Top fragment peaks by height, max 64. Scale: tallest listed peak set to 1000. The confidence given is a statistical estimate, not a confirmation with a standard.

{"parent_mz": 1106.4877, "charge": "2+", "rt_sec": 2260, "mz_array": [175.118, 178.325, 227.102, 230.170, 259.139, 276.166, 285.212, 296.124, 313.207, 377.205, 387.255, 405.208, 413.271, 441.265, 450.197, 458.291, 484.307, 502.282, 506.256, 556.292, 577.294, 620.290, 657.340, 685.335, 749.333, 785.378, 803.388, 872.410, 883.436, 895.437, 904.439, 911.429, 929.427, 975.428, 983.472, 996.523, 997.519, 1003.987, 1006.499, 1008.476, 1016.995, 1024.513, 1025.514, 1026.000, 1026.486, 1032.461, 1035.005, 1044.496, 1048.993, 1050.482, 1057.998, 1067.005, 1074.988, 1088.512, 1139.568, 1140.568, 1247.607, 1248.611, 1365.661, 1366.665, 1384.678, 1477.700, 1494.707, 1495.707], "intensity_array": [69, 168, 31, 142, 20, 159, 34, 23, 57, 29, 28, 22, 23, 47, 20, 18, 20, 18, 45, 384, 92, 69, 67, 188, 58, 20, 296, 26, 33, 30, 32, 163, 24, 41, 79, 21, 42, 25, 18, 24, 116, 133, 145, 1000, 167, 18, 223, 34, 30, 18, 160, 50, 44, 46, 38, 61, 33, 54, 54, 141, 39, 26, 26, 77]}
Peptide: [TMT6plex]-M[Oxidation]QDEPELPGS[Phospho]PEATETR
Estimated confidence: very high
PTMs: a TMT 6/10/11-plex tag on the N-terminus, oxidation on M1 and phosphorylation on S10 | Precursor mass error: +0.1 ppm | Stretches of unproven order: Q2-D3, P5-E6, P8-S10, P11-E12
Matched peaks: 175.12 is y1, 276.17 is y2, 405.21 is y3, 506.26 is y4, 577.29 is y5, 803.39 is y7, 377.21 is b1, 620.29 is b3, 749.33 is b4, 975.43 is b6, 1088.51 is b7, 259.14 is y2-NH3, 785.38 is y7-H2O, 872.41 is y8-H3PO4, 929.43 is y9-H3PO4, 1026.49 is y10-H3PO4, 1139.57 is y11-H3PO4, 1365.66 is y13-H3PO4, 1494.71 is y14-H3PO4, 441.27 is b2-CH4SO, 556.29 is b3-CH4SO, 685.34 is b4-CH4SO, 911.43 is b6-CH4SO, 1024.51 is b7-CH4SO, 230.17 is cleaved tag, 1025.51 is b7-CH4SO+i

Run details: The sample analysed here came from Mus musculus. Recorded for this sample: strain: C57BL/6J; material: quadriceps muscle; extract: TiO2 phosphopeptide enrichment (acetyl-lysine flow-through); sex: male; mixed groups: young, aged, aged + Corylin, pooled reference. The peptides result from digestion with trypsin. Instrument = Orbitrap Fusion Lumos.